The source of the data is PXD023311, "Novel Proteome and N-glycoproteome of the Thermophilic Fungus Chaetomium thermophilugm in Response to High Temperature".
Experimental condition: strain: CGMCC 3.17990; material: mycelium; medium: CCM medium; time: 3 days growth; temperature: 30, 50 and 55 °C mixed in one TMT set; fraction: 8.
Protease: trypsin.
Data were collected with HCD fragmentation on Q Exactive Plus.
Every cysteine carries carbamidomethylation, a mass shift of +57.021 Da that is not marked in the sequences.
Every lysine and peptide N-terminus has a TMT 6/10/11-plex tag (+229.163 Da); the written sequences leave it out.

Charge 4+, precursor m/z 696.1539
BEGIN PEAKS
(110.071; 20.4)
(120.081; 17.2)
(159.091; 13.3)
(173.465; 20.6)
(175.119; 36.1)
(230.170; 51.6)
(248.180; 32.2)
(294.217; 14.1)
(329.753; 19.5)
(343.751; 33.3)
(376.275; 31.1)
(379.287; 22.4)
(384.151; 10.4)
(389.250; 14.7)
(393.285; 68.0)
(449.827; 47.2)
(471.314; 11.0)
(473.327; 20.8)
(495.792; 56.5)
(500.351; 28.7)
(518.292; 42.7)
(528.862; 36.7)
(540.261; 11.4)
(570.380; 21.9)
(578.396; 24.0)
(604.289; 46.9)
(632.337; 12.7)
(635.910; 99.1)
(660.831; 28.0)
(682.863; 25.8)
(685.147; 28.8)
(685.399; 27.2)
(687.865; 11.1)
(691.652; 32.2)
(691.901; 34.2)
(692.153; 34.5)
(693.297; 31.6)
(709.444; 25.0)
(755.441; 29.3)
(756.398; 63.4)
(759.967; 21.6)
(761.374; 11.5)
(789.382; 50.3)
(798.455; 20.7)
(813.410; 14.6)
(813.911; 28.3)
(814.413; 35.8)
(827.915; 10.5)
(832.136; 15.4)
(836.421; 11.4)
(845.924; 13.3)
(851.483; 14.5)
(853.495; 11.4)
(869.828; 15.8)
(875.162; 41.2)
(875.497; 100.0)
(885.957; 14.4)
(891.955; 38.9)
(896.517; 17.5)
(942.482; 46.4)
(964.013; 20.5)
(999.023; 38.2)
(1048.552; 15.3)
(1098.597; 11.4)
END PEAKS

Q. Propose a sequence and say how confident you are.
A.
  KVVLTGVDFTASDKDETLR, secure, 99%

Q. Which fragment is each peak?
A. 635.91 is b8++; 393.29 is b3++; 756.40 is y11++; 495.79 is y6++; 230.17 is whole tag; 449.83 is b4++; 942.48 is y15++; 518.29 is y4; 891.96 is y14++; 999.02 is y16++; 528.86 is b6++; 175.12 is y1; 814.41 is y12++ M+1; 692.15 is parent-NH3++++ M+1; 691.90 is parent-NH3++++; 343.75 is b2++; 691.65 is parent-H2O++++; 755.44 is b15+++; 500.35 is b5++; 813.91 is y12++; 682.86 is y10++; 709.44 is b9++; 578.40 is b7++; 759.97 is b10++; 798.46 is b16+++; 896.52 is b13++; 120.08 is imm F; 869.83 is b18+++; 832.14 is b17+++; 1048.55 is y17++; 389.25 is y3; 294.22 is b1++; 632.34 is y9++

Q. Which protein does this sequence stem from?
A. RNA recognition motif-containing protein (CTHT_0033710, G0S5V0, Chaetomium thermophilum), residues 634 to 652.